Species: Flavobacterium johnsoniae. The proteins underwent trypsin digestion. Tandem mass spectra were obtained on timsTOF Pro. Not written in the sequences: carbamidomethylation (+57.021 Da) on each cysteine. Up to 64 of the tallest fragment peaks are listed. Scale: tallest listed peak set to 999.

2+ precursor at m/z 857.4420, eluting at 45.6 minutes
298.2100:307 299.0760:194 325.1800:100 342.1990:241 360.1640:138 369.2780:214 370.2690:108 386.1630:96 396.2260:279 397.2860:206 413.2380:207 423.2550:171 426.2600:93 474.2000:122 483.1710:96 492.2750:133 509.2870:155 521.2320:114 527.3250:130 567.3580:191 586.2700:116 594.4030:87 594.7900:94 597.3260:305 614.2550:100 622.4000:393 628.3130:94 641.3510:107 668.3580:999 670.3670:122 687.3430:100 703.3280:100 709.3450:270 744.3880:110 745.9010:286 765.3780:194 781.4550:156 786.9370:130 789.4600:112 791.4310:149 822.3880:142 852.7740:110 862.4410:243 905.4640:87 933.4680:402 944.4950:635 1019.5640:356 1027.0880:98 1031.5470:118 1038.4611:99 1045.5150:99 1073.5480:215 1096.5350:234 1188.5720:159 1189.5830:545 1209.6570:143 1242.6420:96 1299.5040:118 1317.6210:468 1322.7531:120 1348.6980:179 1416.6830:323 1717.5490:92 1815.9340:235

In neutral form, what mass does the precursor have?
1712.869 Da [(m/z − 1.00728) × 2].

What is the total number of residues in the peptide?
15 residues in total.

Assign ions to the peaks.
- 298.2100: b3
- 342.1990: int(IVE)
- 397.2860: b4
- 413.2380: int(AIVE)
- 423.2550: y3
- 492.2750: y4-H2O
- 586.2700: y10-NH3++
- 594.7900: y10++
- 597.3260: y5
- 641.3510: b6
- 668.3580: y6
- 765.3780: y13++
- 781.4550: y7
- 933.4680: b8
- 944.4950: y8
- 1073.5480: y9
- 1188.5720: y10
- 1317.6210: y11
- 1416.6830: y12

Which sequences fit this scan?
IAIVEDEYLASSYLK, 90%

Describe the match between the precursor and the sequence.
Error -10.4 ppm vs. calculated m/z 857.4509.